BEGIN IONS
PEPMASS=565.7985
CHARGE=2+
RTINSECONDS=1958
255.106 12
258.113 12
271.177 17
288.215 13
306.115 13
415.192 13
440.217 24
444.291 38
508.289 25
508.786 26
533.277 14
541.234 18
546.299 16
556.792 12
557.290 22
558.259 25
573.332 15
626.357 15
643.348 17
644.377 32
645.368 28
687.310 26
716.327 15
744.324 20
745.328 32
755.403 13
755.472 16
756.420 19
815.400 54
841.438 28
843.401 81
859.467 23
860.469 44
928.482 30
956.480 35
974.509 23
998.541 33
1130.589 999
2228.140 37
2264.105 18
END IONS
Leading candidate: DRSQAEGVLR - 0.99
Precursor error: -1.4 ppm
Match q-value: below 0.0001
Protein: Assembly factor cbp4 (cbp4, Q9USV6)
Location: 50-59
Neutral mass: 1129.582 Da
Residues whose order the peaks leave open: S3-Q4
What each peak is: 255.11 = b2-NH3 | 271.18 = y2-NH3 | 444.29 = y4 | 508.29 = y9(2+) | 508.79 = y9(2+)+i | 541.23 = b5-NH3 | 556.79 = prec-H2O(2+) | 557.29 = prec-NH3(2+) | 558.26 = b5 | 573.33 = y5 | 626.36 = y6-H2O | 644.38 = y6 | 687.31 = b6 | 744.32 = b7 | 755.40 = y7-NH3 | 815.40 = a8 | 841.44 = y8-H2O | 843.40 = b8 | 859.47 = y8 | 928.48 = a9 | 956.48 = b9 | 998.54 = y9-NH3 | 1130.59 = prec

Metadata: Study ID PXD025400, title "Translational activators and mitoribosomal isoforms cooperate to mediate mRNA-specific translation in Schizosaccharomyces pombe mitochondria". Source organism: Schizosaccharomyces pombe 927. Recorded for this sample: material: mitochondria; extract: anti-cMyc immunoprecipitate. Protein cleavage by trypsin. Measured on timsTOF Pro.